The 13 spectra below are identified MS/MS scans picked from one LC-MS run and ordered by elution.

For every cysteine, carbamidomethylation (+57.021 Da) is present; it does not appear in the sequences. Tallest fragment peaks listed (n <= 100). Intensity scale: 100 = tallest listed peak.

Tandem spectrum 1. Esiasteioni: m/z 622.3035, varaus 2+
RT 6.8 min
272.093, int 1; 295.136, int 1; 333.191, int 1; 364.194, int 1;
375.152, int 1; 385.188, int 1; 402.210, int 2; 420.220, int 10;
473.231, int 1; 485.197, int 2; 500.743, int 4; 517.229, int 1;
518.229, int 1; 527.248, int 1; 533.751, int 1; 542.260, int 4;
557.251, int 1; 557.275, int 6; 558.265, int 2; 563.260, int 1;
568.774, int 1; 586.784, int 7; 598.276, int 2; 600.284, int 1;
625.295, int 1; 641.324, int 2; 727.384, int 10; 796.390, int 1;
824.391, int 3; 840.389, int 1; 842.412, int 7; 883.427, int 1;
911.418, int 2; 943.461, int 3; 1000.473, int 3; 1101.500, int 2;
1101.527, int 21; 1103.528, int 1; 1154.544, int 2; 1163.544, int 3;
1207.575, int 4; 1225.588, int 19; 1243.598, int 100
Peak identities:
y3 +ASR: 333.191
y4 +S: 420.220
y5 +H: 557.275
y7 +GL: 727.384
y7++: 364.194
y8 +D: 842.412
y9 +T: 943.461
y10 +G: 1000.473
y10++: 500.743
y11 +T: 1101.527
y12++ +A: 586.784
b6: 517.229
b9 +GLH: 824.391
b10 +S: 911.418
y4-H2O: 402.210
y11-H2O++: 542.260
y12-H2O: 1154.544
a9: 796.390
a10: 883.427
precursor: 1243.598
int TGTD: 375.152
Matches:
  AATGTDGLHSASR (99%)
Formula: C49H82N18O20 | Error: -2.3 ppm | Cleavages seen: 9 of 12 | Protein's organism: Akkermansia muciniphila | Order not fixed by the main ion series: G7-L8, A11-R13

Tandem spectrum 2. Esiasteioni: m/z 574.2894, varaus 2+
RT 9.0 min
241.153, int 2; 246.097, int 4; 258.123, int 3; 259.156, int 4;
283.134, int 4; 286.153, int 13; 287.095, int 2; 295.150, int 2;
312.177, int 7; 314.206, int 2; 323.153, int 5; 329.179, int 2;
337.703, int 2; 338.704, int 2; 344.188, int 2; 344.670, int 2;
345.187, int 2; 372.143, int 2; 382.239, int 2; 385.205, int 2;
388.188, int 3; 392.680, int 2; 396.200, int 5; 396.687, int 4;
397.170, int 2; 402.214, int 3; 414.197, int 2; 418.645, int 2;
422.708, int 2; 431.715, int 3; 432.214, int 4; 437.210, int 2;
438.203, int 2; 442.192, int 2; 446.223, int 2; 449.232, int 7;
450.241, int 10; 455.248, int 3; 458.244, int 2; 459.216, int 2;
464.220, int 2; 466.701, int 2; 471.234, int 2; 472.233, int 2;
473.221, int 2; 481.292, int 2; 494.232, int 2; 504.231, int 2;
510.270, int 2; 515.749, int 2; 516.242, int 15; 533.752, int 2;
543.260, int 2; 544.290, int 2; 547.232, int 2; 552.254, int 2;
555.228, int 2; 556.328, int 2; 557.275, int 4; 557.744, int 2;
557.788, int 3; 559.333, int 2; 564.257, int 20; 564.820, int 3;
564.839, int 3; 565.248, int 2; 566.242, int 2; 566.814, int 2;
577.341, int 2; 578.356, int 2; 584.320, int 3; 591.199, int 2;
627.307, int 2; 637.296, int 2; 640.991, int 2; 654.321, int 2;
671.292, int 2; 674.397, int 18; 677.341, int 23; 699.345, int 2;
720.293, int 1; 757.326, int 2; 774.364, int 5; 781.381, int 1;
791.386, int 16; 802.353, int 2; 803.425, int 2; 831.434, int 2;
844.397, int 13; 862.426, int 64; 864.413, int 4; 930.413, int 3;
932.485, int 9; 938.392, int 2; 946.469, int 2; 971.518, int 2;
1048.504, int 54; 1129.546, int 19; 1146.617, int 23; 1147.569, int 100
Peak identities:
y2 +HR: 312.177
y3 +H: 449.232
y4 +D: 564.257
y5 +I: 677.341
y6 +N: 791.386
y6++: 396.200
y7 +A: 862.426
y7++: 431.715
y8 +W: 1048.504
b2 +VW: 286.153
b4 +AN: 471.234
b5 +I: 584.320
b6 +D: 699.345
y2-NH3: 295.150
y3-NH3: 432.214
y4-NH3: 547.232
y6-NH3: 774.364
y7-H2O++: 422.708
y8-H2O++: 515.749
y8-NH3++: 516.242
precursor: 1147.569
int WA: 258.123
int ANID: 414.197
Matches:
  VWANIDHHR (99%)
Formula: C51H74N18O13 | Error: -3.5 ppm | Cleavages seen: 7 of 8 | Protein's organism: Akkermansia muciniphila | Order not fixed by the main ion series: H8-R9

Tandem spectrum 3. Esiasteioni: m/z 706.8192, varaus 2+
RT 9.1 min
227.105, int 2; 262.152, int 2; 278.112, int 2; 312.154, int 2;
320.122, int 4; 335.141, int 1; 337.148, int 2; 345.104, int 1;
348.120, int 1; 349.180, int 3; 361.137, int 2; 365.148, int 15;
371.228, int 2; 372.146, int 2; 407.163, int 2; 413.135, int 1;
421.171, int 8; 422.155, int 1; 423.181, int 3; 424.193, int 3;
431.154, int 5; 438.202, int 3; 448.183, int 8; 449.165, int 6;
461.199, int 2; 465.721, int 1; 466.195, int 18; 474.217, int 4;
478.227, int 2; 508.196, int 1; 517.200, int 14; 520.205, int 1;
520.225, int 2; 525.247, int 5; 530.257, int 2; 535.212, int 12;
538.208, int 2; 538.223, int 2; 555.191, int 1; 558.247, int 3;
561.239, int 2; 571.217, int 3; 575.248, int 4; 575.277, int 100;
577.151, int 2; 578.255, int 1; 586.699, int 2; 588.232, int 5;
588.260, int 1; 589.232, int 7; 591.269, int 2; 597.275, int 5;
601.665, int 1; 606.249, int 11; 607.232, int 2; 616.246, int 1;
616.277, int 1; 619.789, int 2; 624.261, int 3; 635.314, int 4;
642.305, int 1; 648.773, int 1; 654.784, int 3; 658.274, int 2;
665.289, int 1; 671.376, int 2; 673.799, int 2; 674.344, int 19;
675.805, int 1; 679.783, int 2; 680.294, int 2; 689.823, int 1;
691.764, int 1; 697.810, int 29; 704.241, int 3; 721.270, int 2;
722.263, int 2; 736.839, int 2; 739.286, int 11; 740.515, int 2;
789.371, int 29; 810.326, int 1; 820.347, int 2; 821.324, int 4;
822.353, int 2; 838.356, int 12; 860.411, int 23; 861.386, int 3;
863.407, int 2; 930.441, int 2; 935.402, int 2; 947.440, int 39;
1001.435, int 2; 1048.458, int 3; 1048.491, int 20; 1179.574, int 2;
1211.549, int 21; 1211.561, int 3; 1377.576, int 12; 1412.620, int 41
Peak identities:
y2 +SR: 262.152
y3 +S: 349.180
y4 +E: 478.227
y5 +P: 575.277
y6 +V: 674.344
y7 +D: 789.371
y8 +A: 860.411
y9 +S: 947.440
y9++: 474.217
y10 +T: 1048.491
y11 +Y: 1211.549
b3 +SNY: 365.148
b4 +T: 466.195
b6 +SA: 624.261
b7 +D: 739.286
b8 +V: 838.356
b9 +P: 935.402
y4-NH3: 461.199
y5-NH3: 558.247
y9-NH3++: 465.721
y11-H2O++: 597.275
y12-NH3++: 654.784
b3-NH3: 348.120
b4-H2O: 448.183
b4-NH3: 449.165
b5-H2O: 535.212
b6-H2O: 606.249
b6-NH3: 607.232
b7-H2O: 721.270
b7-NH3: 722.263
b8-H2O: 820.347
b8-NH3: 821.324
a3: 337.148
precursor-H2O++: 697.810
precursor: 1412.620
int NY: 278.112
int DVP: 312.154
Matches:
  SNYTSADVPESSR (99%)
Formula: C57H89N17O25 | Error: +1.6 ppm | Cleavages seen: 10 of 12 | Protein's organism: Akkermansia muciniphila | Order not fixed by the main ion series: S1-N2, S12-R13

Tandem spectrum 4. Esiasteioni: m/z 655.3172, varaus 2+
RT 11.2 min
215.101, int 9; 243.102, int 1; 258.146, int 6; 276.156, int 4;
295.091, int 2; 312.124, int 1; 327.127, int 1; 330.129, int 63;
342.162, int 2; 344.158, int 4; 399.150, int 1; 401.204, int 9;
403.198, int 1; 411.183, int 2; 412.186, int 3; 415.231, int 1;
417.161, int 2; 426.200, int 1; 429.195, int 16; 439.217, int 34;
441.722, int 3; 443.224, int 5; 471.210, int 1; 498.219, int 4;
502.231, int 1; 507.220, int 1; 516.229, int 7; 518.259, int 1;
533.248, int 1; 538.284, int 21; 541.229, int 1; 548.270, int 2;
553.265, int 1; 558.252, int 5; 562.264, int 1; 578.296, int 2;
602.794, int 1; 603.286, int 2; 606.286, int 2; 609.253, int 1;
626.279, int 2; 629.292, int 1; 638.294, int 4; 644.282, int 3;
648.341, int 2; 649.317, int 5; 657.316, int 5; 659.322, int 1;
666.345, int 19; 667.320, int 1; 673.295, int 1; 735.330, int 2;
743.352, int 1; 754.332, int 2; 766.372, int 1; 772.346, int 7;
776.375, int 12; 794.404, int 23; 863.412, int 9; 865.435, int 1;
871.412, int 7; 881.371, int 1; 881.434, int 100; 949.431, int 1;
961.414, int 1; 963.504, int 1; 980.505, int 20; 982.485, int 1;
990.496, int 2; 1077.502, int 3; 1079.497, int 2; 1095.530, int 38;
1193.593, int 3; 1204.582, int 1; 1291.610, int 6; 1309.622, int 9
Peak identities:
y2 +EK: 276.156
y3 +Y: 439.217
y4 +V: 538.284
y5 +Q: 666.345
y6 +Q: 794.404
y7 +S: 881.434
y8 +V: 980.505
y9 +D: 1095.530
y9++: 548.270
b2 +DV: 215.101
b3 +D: 330.129
b4 +V: 429.195
b5 +S: 516.229
b6 +Q: 644.282
b7 +Q: 772.346
b8 +V: 871.412
y2-H2O: 258.146
y5-H2O: 648.341
y5-NH3: 649.317
b4-H2O: 411.183
b5-H2O: 498.219
b6-H2O: 626.279
b7-H2O: 754.332
a4: 401.204
precursor: 1309.622
int SQQ: 344.158
int VSQQ: 443.224
Matches:
  DVDVSQQVYEK (99%)
Formula: C56H88N14O22 | Error: +0.1 ppm | Cleavages seen: 8 of 10 | Protein's organism: Akkermansia muciniphila | Order not fixed by the main ion series: D1-V2, E10-K11

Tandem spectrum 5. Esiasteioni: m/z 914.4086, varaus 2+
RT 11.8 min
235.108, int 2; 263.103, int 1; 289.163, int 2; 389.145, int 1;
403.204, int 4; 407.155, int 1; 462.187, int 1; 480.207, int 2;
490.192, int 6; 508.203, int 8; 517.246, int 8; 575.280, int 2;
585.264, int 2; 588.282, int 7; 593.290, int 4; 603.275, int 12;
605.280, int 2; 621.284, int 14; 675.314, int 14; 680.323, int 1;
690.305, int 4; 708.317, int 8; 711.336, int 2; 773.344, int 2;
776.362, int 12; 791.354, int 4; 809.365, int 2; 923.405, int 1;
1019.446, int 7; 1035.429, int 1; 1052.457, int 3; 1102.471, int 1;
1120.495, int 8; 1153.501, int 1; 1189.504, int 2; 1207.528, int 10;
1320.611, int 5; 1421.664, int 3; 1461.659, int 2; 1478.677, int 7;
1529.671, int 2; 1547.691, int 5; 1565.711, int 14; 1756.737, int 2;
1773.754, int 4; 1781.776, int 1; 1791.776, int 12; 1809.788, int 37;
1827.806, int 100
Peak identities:
y2 +NR: 289.163
y3 +N: 403.204
y4 +N: 517.246
y5 +A: 588.282
y6 +S: 675.314
y7 +T: 776.362
y9 +NE: 1019.446
y10 +T: 1120.495
y11 +S: 1207.528
y12 +L: 1320.611
y13 +T: 1421.664
y13++: 711.336
y14 +G: 1478.677
y15 +S: 1565.711
b2 +DF: 263.103
b4 +SG: 407.155
b5 +T: 508.203
b6 +L: 621.284
b7 +S: 708.317
b8 +T: 809.365
b9 +N: 923.405
b10 +E: 1052.457
b11 +T: 1153.501
y14-NH3: 1461.659
y15-H2O: 1547.691
b4-H2O: 389.145
b5-H2O: 490.192
b6-H2O: 603.275
b7-H2O: 690.305
b8-H2O: 791.354
b10-NH3: 1035.429
a2: 235.108
a5: 480.207
a6: 593.290
a7: 680.323
precursor: 1827.806
Matches:
  DFSGTLSTNETSANNNR (99%)
Formula: C72H114N24O32 | Error: -0.2 ppm | Cleavages seen: 14 of 16 | Protein's organism: Akkermansia muciniphila | Order not fixed by the main ion series: D1-F2, N16-R17

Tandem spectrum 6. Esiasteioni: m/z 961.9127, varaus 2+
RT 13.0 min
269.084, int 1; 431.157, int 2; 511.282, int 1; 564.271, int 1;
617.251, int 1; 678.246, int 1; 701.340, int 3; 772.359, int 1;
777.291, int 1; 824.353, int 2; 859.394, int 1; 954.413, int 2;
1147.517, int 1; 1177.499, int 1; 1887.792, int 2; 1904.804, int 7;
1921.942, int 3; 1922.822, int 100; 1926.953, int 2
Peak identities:
y5: 564.271
y6 +H: 701.340
y7 +A: 772.359
y8 +S: 859.394
b7: 777.291
b4-H2O: 431.157
precursor: 1922.822
Matches:
  EFGDNVDTWSAHNSTSR (90%)
Formula: C80H115N25O31 | Error: -4.3 ppm | Cleavages seen: 5 of 16 | Protein's organism: Akkermansia muciniphila | Order not fixed by the main ion series: E1-D7, T8-W9, N13-R17

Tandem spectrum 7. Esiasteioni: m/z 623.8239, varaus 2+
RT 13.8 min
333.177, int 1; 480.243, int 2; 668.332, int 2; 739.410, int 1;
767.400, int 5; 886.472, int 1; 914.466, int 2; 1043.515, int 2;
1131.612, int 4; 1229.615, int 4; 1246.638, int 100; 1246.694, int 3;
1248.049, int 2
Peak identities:
y3 +EGK: 333.177
y4 +F: 480.243
y10: 1131.612
b6: 668.332
b7 +V: 767.400
b8 +F: 914.466
b9 +E: 1043.515
a7: 739.410
a8: 886.472
precursor: 1246.638
Matches:
  DGERPLVFEGK (90%)
Formula: C55H87N15O18 | Error: -1.7 ppm | Cleavages seen: 5 of 10 | Protein's organism: Akkermansia muciniphila | Order not fixed by the main ion series: G2-L6, G10-K11

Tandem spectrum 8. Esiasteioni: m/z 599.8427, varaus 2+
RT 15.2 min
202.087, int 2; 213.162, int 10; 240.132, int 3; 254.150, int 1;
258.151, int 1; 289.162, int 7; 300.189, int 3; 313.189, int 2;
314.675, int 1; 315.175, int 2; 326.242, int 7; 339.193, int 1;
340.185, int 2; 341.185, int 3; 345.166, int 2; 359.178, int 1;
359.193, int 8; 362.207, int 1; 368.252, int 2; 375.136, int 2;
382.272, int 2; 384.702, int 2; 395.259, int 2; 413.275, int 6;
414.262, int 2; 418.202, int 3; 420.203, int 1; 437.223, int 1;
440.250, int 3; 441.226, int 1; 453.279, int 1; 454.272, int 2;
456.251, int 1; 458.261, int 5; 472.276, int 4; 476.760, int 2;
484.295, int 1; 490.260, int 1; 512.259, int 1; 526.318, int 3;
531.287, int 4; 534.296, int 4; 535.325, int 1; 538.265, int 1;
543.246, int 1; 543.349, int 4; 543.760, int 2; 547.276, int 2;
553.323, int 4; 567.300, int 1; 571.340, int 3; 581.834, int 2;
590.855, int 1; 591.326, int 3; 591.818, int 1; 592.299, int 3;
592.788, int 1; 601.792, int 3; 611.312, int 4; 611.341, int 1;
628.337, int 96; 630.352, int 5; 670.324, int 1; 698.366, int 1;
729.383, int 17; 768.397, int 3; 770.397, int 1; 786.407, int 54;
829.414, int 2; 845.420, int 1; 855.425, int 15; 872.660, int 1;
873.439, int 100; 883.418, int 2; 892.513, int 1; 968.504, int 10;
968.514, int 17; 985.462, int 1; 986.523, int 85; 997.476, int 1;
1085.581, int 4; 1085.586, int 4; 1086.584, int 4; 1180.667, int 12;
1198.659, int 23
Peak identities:
y2 +NR: 289.162
y3 +E: 418.202
y4 +I: 531.287
y5 +P: 628.337
y5++: 314.675
y6 +T: 729.383
y7 +G: 786.407
y8 +S: 873.439
y8++: 437.223
y9 +L: 986.523
y10 +V: 1085.586
b2 +LV: 213.162
b3 +L: 326.242
b4 +S: 413.275
b6 +GT: 571.340
y5-NH3: 611.312
y7-H2O: 768.397
y7-H2O++: 384.702
y8-H2O: 855.425
y9-H2O: 968.514
y10-H2O++: 534.296
b4-H2O: 395.259
b9-H2O: 892.513
a6: 543.349
precursor-NH3++: 591.326
int VLS: 300.189
int PIE: 340.185
int LSGT: 359.193
y10 isotope: 1086.584
Matches:
  LVLSGTPIENR (99%)
Formula: C52H91N15O17 | Error: -0.7 ppm | Cleavages seen: 9 of 10 | Protein's organism: Akkermansia muciniphila | Order not fixed by the main ion series: N10-R11

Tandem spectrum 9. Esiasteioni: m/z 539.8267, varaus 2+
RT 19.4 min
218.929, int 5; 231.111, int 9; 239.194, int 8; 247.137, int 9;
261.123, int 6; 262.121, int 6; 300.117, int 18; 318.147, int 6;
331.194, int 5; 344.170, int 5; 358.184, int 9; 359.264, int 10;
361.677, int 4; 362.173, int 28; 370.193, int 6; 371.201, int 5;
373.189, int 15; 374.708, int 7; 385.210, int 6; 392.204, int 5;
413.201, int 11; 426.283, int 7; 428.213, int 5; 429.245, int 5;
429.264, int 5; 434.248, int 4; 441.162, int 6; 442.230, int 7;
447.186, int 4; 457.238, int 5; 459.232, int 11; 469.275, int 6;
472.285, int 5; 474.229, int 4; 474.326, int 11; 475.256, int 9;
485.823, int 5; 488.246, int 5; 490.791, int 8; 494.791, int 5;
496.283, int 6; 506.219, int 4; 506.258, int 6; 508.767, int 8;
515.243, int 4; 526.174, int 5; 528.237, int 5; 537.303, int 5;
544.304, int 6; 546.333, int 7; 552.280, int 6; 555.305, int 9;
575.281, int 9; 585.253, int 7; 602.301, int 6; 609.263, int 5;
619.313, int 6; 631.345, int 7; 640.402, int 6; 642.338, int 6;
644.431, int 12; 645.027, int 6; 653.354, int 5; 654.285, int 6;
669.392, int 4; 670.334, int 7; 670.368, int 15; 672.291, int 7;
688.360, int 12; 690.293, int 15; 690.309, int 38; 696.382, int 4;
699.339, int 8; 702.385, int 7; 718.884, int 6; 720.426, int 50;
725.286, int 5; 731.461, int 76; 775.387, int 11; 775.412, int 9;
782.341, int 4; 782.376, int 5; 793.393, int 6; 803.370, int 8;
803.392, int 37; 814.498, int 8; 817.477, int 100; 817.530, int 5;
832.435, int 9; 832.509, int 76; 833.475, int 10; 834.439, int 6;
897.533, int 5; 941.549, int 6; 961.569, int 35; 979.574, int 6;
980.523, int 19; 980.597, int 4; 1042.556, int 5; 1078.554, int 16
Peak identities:
y4: 474.326
y6 +GI: 644.431
y7 +S: 731.461
y8 +T: 832.509
y9 +F: 979.574
y8-H2O: 814.498
y9-H2O: 961.569
b5-H2O: 474.229
b7-H2O: 688.360
Matches:
  VFTSGITILK (99%)
Formula: C51H87N11O14 | Error: -4.2 ppm | Cleavages seen: 5 of 9 | Protein's organism: Akkermansia muciniphila | Order not fixed by the main ion series: G5-I6, T7-K10
Likely interfering peptide: DFKPSDLPPYTLVK (3+, m/z 540.63): y3 359.264, b4 488.246, b5 575.281, b6 690.309, y6 720.426, b7 803.392, y7 817.477

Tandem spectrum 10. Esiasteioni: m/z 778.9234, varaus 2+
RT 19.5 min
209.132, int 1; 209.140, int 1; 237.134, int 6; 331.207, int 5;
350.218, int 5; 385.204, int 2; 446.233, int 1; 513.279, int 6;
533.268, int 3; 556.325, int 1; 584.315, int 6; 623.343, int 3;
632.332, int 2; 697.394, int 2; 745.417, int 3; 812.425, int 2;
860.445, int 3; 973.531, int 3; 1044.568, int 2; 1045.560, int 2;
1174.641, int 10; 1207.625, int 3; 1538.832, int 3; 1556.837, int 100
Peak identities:
y3 +GVR: 331.207
y4 +D: 446.233
y5 +S: 533.268
y6 +V: 632.332
y7 +L: 745.417
y8 +D: 860.445
y9 +I: 973.531
y10 +A: 1044.568
y11 +Y: 1207.625
b2 +HV: 237.134
b3 +I: 350.218
b4 +Y: 513.279
b5 +A: 584.315
b6 +I: 697.394
b7 +D: 812.425
a2: 209.140
a5: 556.325
precursor: 1556.837
Matches:
  HVIYAIDLVSDGVR (99%)
Formula: C70H113N19O21 | Error: -2.3 ppm | Cleavages seen: 10 of 13 | Order not fixed by the main ion series: H1-V2, G12-R14

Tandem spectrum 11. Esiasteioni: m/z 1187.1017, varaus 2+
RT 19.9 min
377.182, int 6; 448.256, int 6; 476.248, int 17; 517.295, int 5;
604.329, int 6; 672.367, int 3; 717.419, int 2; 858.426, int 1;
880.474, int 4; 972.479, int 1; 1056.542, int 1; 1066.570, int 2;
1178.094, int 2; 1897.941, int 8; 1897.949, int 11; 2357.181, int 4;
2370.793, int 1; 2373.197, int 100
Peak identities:
y5: 517.295
y6 +S: 604.329
y7 +L: 717.419
y8 +Y: 880.474
y10 +SV: 1066.570
y18: 1897.949
b3 +YVN: 377.182
b4 +V: 476.248
b6 +PV: 672.367
b8 +GE: 858.426
b9 +N: 972.479
a4: 448.256
precursor-H2O++: 1178.094
precursor: 2373.197
Matches:
  YVNVPVGENTYASVYLSPSSVK (90%)
Formula: C108H165N25O35 | Error: -0.5 ppm | Cleavages seen: 10 of 21 | Protein's organism: Akkermansia muciniphila | Order not fixed by the main ion series: Y1-N3, P5-V6, G7-E8, T10-A12, S13-V14, P18-K22

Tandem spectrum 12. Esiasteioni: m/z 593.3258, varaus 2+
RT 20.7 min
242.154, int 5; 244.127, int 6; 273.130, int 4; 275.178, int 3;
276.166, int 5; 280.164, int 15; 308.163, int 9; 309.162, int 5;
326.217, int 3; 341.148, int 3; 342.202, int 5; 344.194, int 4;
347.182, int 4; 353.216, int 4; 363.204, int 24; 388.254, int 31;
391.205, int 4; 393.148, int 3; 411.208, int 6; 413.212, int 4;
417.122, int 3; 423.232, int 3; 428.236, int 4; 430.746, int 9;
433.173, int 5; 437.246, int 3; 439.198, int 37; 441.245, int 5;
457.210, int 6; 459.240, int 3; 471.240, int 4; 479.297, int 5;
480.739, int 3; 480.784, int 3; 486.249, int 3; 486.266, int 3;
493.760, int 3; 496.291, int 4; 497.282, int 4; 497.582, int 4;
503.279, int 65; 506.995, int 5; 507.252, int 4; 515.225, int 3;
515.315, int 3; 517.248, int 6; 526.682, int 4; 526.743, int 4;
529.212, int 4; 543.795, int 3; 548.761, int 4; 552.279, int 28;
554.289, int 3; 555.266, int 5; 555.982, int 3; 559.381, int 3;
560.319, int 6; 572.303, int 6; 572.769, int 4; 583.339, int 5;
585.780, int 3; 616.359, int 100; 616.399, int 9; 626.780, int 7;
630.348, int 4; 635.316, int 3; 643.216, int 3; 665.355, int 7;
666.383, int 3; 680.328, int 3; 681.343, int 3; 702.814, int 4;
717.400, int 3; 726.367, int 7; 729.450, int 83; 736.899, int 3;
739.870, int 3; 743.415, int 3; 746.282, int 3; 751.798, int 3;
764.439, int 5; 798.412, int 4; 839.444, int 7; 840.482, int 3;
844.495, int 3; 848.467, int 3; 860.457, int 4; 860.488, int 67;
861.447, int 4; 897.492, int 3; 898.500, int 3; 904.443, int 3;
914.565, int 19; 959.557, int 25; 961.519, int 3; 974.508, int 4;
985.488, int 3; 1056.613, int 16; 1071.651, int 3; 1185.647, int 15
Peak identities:
y4: 388.254
y5 +D: 503.279
y6 +I: 616.359
y7 +L: 729.450
y8 +M: 860.488
y8++: 430.746
y9 +V: 959.557
y10 +P: 1056.613
b4: 457.210
b7 +LID: 798.412
y5-NH3: 486.249
b3-H2O: 308.163
b4-H2O: 439.198
b5-H2O: 552.279
precursor: 1185.647
int LID: 342.202
Matches:
  EPVMLIDIGAK (90%)
Formula: C53H92N12O16S | Error: -8.8 ppm | Cleavages seen: 7 of 10 | Protein's organism: Akkermansia muciniphila | Order not fixed by the main ion series: I8-K11

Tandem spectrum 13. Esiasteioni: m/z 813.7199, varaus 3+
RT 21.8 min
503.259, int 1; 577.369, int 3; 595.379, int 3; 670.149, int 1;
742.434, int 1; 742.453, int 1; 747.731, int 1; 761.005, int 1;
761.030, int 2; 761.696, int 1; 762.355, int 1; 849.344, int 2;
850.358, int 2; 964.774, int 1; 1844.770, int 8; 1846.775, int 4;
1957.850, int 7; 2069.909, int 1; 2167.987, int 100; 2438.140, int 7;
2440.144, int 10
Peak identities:
y9++: 503.259
y14++: 849.344
y15 +F: 1844.770
y16 +L: 1957.850
y18 +PL: 2167.987
y19+++ +I: 761.030
b6: 595.379
b7 +F: 742.453
b6-H2O: 577.369
Matches:
  ASIPLLFCECNESFHAYGVPK (90%)
Formula: C110H163N27O32S2 | Error: -0.8 ppm | Cleavages seen: 6 of 20 | Protein's organism: Akkermansia muciniphila | Order not fixed by the main ion series: A1-S2, P4-L5, C8-E12, S13-K21

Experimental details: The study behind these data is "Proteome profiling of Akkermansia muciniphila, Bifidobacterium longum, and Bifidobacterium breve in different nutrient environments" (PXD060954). The biological source of the sample is Akkermansia muciniphila ATCC BAA-835. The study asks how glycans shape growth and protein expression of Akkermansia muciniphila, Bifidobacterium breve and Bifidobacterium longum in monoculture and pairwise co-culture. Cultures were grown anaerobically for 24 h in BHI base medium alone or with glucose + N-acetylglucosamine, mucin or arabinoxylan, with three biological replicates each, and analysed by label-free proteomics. Sample details: strain: ATCC BAA-835; treatment: monoculture; medium: BHI base medium; material: cell pellet; time: 24 h. Protease for the digest: trypsin. The mass spectrometer was timsTOF Pro.